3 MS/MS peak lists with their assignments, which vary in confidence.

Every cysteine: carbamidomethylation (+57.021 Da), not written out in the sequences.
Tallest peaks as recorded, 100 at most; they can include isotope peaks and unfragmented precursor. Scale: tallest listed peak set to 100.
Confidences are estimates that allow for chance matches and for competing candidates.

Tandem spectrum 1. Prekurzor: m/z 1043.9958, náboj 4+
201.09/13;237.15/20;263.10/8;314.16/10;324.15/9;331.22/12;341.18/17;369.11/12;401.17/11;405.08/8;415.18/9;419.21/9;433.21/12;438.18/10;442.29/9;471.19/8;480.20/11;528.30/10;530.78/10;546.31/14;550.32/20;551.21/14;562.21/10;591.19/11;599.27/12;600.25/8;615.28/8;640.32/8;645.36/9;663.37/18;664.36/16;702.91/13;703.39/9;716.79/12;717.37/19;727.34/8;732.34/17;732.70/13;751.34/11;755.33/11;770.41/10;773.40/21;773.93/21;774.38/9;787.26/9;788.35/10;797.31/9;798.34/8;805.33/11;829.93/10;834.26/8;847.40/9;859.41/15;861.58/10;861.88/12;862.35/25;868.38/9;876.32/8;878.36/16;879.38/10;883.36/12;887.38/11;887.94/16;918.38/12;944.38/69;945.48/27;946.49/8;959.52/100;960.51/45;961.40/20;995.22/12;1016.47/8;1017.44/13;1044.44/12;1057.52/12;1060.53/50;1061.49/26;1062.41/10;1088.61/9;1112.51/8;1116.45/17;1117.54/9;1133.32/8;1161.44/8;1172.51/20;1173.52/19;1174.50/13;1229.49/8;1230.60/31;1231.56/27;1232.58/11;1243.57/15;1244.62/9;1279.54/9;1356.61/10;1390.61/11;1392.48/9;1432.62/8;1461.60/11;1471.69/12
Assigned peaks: 331.22 is y3 +GVR; 591.19 is y5 +ME; 805.33 is y7 +TL; 862.35 is y8 +G; 959.52 is y9 +P; 1060.53 is y10 +T; 1230.60 is y12 +GI; 1390.61 is y13 +C; 1461.60 is y14 +A; 263.10 is b2 +DM[+15.9949]; 433.21 is b4 +GI; 562.21 is b5 +E; 1017.44 is b9; 1116.45 is b10 +V; 1279.54 is b11 +Y; 640.32 is b11^2+; 797.31 is b14^2+ +NAE; 861.88 is b15^2+ +E; 918.38 is b16^2+ +L; 1471.69 is b27^2+; 314.16 is y3-17; 415.18 is b4-18; 960.51 is y9 isotope; 1117.54 is b10 isotope; 1231.56 is y12 isotope
What it could be:
- DM[+15.9949]GIEDPDKVYNAEELASGETVLFAACGITPGTLMEGVR at M+1 - secure
Residues whose order the peaks leave open: D1-M2, G3-I4, D6-K9, N12-E14, A17-A25, G28-I29, T33-L34, M35-E36, G37-R39

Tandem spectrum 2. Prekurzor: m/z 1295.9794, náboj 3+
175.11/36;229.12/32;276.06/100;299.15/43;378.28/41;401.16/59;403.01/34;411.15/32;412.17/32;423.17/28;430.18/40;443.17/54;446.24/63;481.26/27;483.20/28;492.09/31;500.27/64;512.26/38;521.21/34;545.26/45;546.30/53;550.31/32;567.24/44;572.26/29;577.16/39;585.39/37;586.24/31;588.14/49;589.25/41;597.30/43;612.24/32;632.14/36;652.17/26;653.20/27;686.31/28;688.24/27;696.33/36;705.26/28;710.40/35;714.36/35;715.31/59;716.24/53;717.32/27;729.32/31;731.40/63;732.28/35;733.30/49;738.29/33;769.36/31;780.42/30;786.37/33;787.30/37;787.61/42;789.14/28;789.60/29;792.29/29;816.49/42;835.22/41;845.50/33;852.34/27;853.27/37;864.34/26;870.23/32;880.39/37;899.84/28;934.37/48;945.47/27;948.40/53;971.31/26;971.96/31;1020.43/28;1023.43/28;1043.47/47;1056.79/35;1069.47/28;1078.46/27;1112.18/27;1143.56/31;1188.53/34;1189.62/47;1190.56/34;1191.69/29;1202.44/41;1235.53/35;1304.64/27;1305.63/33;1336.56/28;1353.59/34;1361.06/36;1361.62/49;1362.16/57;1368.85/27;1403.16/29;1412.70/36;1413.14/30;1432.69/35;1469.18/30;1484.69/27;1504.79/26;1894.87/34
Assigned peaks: 175.11 is y1 +R; 446.24 is y4 +GTI; 545.26 is y5 +V; 731.40 is y6 +W; 945.47 is y8 +TL; 1189.62 is y10 +N[+0.9840]E; 1304.64 is y11 +D; 1894.87 is y16; 1112.18 is y19^2+ +ITN; 1235.53 is y21^2+ +FV; 1362.16 is y24^2+ +PGV; 1412.70 is y25^2+ +T; 1469.18 is y26^2+ +I; 276.06 is b2 +FQ; 423.17 is b3 +M[+15.9949]; 652.17 is b5 +ND; 1403.16 is y25-18^2+; 732.28 is y6 isotope; 1190.56 is y10 isotope
What it could be:
- FQM[+15.9949]NDNIAITPGVFVITNPNHIEDN[+0.9840]ETLWVGTIR - uncertain
- FQM[+15.9949]NDNIAITPGVFVITNPN[+0.9840]HIEDNETLWVGTIR - outside chance

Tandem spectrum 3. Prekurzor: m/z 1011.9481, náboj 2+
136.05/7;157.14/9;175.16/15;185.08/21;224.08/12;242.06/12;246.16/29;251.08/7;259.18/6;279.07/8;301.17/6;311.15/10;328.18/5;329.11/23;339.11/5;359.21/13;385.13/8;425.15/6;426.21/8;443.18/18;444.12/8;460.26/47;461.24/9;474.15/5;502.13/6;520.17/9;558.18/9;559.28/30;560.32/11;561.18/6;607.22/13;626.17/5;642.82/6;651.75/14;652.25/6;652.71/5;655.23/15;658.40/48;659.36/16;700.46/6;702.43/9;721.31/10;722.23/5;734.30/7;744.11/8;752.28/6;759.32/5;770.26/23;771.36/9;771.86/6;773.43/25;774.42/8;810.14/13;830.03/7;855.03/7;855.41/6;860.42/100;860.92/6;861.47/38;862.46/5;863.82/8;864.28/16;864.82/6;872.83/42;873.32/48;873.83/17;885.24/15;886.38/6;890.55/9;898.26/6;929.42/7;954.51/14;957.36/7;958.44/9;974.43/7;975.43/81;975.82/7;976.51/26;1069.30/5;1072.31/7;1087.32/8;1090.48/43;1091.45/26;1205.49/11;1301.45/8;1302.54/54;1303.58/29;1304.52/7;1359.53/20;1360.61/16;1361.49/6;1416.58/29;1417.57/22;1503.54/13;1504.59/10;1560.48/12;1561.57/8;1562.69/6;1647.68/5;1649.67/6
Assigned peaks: 175.16 is y1 +R; 246.16 is y2 +A; 359.21 is y3 +I; 460.26 is y4 +T; 559.28 is y5 +V; 658.40 is y6 +V; 773.43 is y7 +D; 860.42 is y8 +S; 975.43 is y9 +N[+0.9840]; 1090.48 is y10 +D; 1205.49 is y11 +D; 1302.54 is y12 +P; 651.75 is y12^2+; 1359.53 is y13 +G; 1416.58 is y14 +G; 1503.54 is y15 +S; 752.28 is y15^2+; 1647.68 is y17 +SG; 873.32 is y18^2+ +P; 279.07 is b2 +YD; 520.17 is b5 +PSG; 607.22 is b6 +S; 721.31 is b8 +GG; 157.14 is y1-18; 443.18 is y4-17; 957.36 is y9-18; 958.44 is y9-17; 863.82 is y18-18^2+; 502.13 is b5-18; 251.08 is a2; 461.24 is y4 isotope; 560.32 is y5 isotope; 659.36 is y6 isotope; 722.23 is b8 isotope; 774.42 is y7 isotope; 1091.45 is y10 isotope; 1303.58 is y12 isotope; 1360.61 is y13 isotope; 1417.57 is y14 isotope; 1504.59 is y15 isotope
What it could be:
- YDPSGSGGPDDN[+0.9840]SDVVTIAR - probable
Mass error: +0.1 ppm | Residues whose order the peaks leave open: Y1-D2, S4-G5

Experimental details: The sample was obtained from Trichodesmium erythraeum IMS101. enzyme=trypsin. These spectra were measured on Orbitrap Fusion. MS2 resolution: low (0.5 m/z tolerance).